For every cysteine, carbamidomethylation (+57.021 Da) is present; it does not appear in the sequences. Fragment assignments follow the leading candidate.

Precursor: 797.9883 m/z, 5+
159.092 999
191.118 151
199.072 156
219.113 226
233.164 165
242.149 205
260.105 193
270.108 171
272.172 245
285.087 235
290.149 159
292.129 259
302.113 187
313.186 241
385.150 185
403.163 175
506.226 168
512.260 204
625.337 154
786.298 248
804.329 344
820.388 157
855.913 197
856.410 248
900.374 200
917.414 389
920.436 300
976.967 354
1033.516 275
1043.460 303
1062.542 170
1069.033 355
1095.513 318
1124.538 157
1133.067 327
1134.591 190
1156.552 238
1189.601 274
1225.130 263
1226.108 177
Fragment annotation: y9 = 1095.513, y14 2+ = 820.388, y15 2+ = 855.913, y16 2+ = 920.436, y17 2+ = 976.967, y18 2+ = 1033.516, y19 2+ = 1069.033, y20 2+ = 1133.067, y21 2+ = 1189.601, y22 2+ = 1225.130, b2 = 260.105, b8 = 804.329, b9 = 917.414, y20-NH3 2+ = 1124.538, b9-NH3 = 900.374, int. AF-CO = 191.118, int. AF = 219.113, int. QI = 242.149, int. AFA = 290.149, int. WD = 302.113, int. AIQ = 313.186, int. WDT-H2O = 385.150, int. WDT = 403.163, immonium W = 159.092, y15 2+ iso1 = 856.410
Putative peptide: MQGTNGSQIWDTAFAIQALLEAGGHHRPEFSSCLQK
Confidence: probable
Alternatives: nothing close
Elemental formula: C173H265N51O54S2; Cleavages seen: 13 of 35; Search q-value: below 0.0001; Protein match: Lanosterol synthase (LSS, P48449); Protein positions: 378-413; Organism: Homo sapiens; Precursor neutral mass: 3984.905 Da; Order taken from the database: M1-Q2, G3-Q8, W10-F14, G23-R27, P28-K36

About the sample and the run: The biological source of the sample is Homo sapiens. The study asks how loss of the E3 ubiquitin ligase TRAF7, mutated in meningioma, rewires the proteome of primary meningeal cells. These shotgun proteome runs likely compare TRAF7 knockdown (shTRAF7) with GFP control knockdown (shGFP), in triplicate. Sample details: material: primary meningeal cells; extract: tryptic digest, total proteome. The protease here was trypsin. The mass spectrometer was Q Exactive HF.